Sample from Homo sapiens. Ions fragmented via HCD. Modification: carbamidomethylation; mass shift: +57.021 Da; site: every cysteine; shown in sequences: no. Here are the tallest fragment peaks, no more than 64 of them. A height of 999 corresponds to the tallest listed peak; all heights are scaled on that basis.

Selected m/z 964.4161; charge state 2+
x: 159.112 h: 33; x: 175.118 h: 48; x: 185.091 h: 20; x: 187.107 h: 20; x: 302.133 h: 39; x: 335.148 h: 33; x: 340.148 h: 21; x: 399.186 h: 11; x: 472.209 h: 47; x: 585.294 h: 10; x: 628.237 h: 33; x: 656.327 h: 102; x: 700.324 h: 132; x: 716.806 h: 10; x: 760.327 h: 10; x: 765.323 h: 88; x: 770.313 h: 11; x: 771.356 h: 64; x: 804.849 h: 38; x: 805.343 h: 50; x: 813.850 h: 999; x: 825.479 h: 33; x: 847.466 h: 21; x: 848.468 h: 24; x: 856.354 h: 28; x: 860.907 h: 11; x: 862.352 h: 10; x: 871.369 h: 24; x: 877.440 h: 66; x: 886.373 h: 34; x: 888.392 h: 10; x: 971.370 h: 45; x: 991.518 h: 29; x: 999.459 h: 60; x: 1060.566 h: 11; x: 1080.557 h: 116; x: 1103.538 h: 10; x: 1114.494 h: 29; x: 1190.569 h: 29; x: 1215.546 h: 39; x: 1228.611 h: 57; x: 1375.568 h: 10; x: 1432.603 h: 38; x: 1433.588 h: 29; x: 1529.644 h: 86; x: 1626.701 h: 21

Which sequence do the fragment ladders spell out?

Taking the precursor at m/z 964.4161 with its charge of 2+, we get a neutral mass of 1926.818 Da.

The y-ion series, read from the C-terminus, with a start of 19.018 (water plus a proton):
y1 175.118: +156.100 = R
y2 335.148: +160.030 = C(+57.02)
y3 472.209: +137.061 = H
y4 585.294: +113.085 = L/I
y5 656.327: +71.033 = A
y6 771.356: +115.029 = D
y7 886.373: +115.017 = D
y8 999.459: +113.086 = L/I
y9 1114.494: +115.035 = D
y10 1215.546: +101.052 = T
y11 1375.568: +160.022 = C(+57.02)
y12 1432.603: +57.035 = G
y13 1529.644: +97.041 = P
y14 1626.701: +97.057 = P
Final y -> MH+: 301.12 = possibly D + W (order not shown)

b series, read from the N-terminus, beginning at a proton (1.007):
b2 187.107: +186.100 = possibly S + V (order not shown)
b3 302.133: +115.026 = D
b4 399.186: +97.053 = P

Putting the steps together: <186.100>DPPGCTDLDDALHCR. This is not a full sequence. L = Leu or Ile.

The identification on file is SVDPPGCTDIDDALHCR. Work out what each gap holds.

SV accounts for the 186.100 gap (calc. 186.100).
Peptide mass: 1926.820 Da (calculated).

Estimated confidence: 99%
Peak assignments:
| m/z | ion |
|---|---|
| 159.11 | a2 |
| 175.12 | y1 |
| 187.11 | b2 |
| 302.13 | b3 |
| 335.15 | y2 |
| 399.19 | b4 |
| 472.21 | y3 |
| 585.29 | y4 |
| 628.24 | int(PPGCTD) |
| 656.33 | y5 |
| 716.81 | y12²⁺ |
| 765.32 | y13²⁺ |
| 771.36 | y6 |
| 804.85 | y14-H2O²⁺ |
| 805.34 | y14-NH3²⁺ |
| 813.85 | y14²⁺ |
| 862.35 | y15-H2O²⁺ |
| 871.37 | y15²⁺ |
| 886.37 | y7 |
| 999.46 | y8 |
| 1114.49 | y9 |
| 1215.55 | y10 |
| 1375.57 | y11 |
| 1432.60 | y12 |
| 1529.64 | y13 |
| 1626.70 | y14 |